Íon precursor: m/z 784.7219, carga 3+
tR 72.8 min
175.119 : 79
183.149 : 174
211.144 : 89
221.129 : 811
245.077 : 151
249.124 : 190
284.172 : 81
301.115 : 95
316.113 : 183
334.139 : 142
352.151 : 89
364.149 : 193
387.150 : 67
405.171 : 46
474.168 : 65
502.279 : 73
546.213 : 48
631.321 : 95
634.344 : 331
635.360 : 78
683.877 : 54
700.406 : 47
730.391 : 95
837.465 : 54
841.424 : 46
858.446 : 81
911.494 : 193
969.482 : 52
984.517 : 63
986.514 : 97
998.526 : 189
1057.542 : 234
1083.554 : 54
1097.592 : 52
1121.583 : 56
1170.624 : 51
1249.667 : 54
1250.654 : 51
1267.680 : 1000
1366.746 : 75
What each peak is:
183.149  PI-CO internal
211.144  PI internal
221.129  a2
245.077  DE internal
249.124  b2
284.172  y2
316.113  DEA internal
334.139  STY-H2O internal
352.151  STY internal
364.149  b3
387.150  DEAA internal
502.279  y4
631.321  y5
634.344  y11++
683.877  y12++
730.391  y6
841.424  y7-NH3
858.446  y7
969.482  y8-NH3
986.514  y8
1057.542  y9
1170.624  y10
1249.667  y11-H2O
1250.654  y11-NH3
1267.680  y11
1366.746  y12
Rank 1: TFDEAASTYVPIAQQVEAFHK
Posterior probability: 0.99
PTMs: none
Calculated monoisotopic mass: 2351.1434 Da
Explained intensity: 80%

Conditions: The sample analysed here came from Mus musculus. The sample: material: nuclear extract; extract: GFP-trap immunoprecipitate. The protease used was trypsin. Acquisition: HCD on Q Exactive HF-X.